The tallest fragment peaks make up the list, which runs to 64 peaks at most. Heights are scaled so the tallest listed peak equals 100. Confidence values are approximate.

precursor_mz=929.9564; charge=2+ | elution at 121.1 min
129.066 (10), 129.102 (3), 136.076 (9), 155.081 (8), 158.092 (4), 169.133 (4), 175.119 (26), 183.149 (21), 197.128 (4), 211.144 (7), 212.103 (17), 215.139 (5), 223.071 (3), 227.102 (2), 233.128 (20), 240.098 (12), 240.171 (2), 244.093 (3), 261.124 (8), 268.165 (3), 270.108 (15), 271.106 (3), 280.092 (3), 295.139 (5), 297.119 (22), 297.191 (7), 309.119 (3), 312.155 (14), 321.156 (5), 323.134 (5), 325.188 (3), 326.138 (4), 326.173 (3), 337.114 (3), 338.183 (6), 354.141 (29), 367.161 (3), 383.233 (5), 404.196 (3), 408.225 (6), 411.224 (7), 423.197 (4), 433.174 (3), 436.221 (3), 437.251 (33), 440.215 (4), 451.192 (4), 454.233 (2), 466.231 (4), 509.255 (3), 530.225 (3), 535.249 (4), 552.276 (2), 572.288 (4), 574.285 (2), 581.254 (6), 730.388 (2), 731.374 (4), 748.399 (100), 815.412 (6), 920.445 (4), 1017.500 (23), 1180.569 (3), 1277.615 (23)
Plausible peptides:
1) EQGGPLPYPGDPVDVYR, 99%
PTMs: none
Formula: C84H123N21O27
Calculated monoisotopic mass: 1857.8897 Da
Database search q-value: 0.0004
Species: Chlamydomonas reinhardtii
Observed mass: 1857.898 Da
Order not shown by the fragments: E1-L6, G10-D11, P12-V13
Peak identities: 748.399 [y6] | 437.251 [y3] | 354.141 [b4-H2O] | 175.119 [y1] | 1017.500 [y9] | 1277.615 [y11] | 297.119 [b3-H2O] | 183.149 [internal PL-CO] | 233.128 [internal PY-CO] | 212.103 [internal GGP] | 270.108 [internal PGD] | 312.155 [internal DPV] | 240.098 [b2-H2O] | 136.076 [imm(Y)] | 261.124 [internal PY] | 155.081 [internal GP] | 411.224 [internal PVDV] | 211.144 [internal PL] | 338.183 [y2] | 581.254 [internal PGDPVD] | 321.156 [y2-NH3] | 451.192 [b5-H2O] | 731.374 [y6-NH3] | 535.249 [y4-NH3] | 158.092 [y1-NH3] | 169.133 [internal PV-CO] | 197.128 [internal PV] | 466.231 [internal PGDPV] | 920.445 [y8] | 325.188 [internal GGPL] | 1180.569 [y10] | 509.255 [y9++] | 268.165 [internal GPL] | 433.174 [internal YPGD] | 367.161 [internal PGDP] | 530.225 [internal PYPGD] | 574.285 [internal PVDVY] | 552.276 [y4] | 730.388 [y6-H2O]

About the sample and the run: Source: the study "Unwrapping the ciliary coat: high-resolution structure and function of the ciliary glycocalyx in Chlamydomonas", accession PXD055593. Sample from Chlamydomonas reinhardtii. The study characterises the ciliary glycocalyx of Chlamydomonas reinhardtii, whose main component is the mucin-like glycoprotein FMG1B, using cryo-EM, cryo-ET and proteomics, and compares wild type with fmg1b and fmg1a-fmg1b mutants. The runs deposited here are in-source CID LC-MS/MS analyses of isolated cilia from the wild-type strain, used to identify N-glycosites of FMG1B. Recorded for this sample: strain: M32; genotype: wild type; material: isolated cilia. Proteolysis: trypsin. How were the spectra acquired? On Q Exactive HF, using HCD.